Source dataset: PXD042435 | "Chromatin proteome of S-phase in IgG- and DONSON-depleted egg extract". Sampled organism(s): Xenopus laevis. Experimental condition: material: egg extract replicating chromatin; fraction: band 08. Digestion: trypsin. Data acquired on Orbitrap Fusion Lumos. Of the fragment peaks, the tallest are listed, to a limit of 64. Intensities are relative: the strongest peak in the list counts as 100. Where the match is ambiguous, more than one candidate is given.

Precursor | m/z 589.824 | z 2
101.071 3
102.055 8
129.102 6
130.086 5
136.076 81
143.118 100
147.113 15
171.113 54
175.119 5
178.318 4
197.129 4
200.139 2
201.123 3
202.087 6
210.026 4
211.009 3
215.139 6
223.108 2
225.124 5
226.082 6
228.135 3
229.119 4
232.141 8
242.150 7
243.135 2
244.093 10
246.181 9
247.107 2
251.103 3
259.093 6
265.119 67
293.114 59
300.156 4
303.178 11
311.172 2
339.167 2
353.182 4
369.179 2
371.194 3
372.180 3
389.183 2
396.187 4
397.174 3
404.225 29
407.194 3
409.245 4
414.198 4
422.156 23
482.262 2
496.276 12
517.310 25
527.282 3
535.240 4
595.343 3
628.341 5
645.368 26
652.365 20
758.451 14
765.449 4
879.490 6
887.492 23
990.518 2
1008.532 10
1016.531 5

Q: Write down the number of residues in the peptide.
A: 11 amino acid residues.

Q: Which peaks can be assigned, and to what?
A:
imm(E): 102.055
y1-H2O: 129.102
y1-NH3: 130.086
imm(Y): 136.076
a2: 143.118
y1: 147.113
b2: 171.113
internal NL-CO: 200.139
internal VE-CO: 201.123
internal SY-CO: 223.108
internal EN-H2O: 226.082
internal NL: 228.135
internal VE: 229.119
internal EN: 244.093
y2: 246.181
internal SY: 251.103
b3: 300.156
b4-H2O: 396.187
b4-NH3: 397.174
internal GVSY: 407.194
y3: 409.245
b4: 414.198
y4: 496.276
b5: 527.282
y5: 595.343
y6: 652.365
y7: 765.449
y8: 879.490
y9-H2O: 990.518
y9: 1008.532

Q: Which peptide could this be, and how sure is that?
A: AVENLGVSYVK
Probability: 99%
Likely also present: YEELQITAGR [z=2] - y1 175.119, y2 232.141, b2 293.114, y3 303.178, y4 404.225, b3 422.156, y5 517.310, b4 535.240, y6 645.368, y7 758.451, y8 887.492, y9 1016.531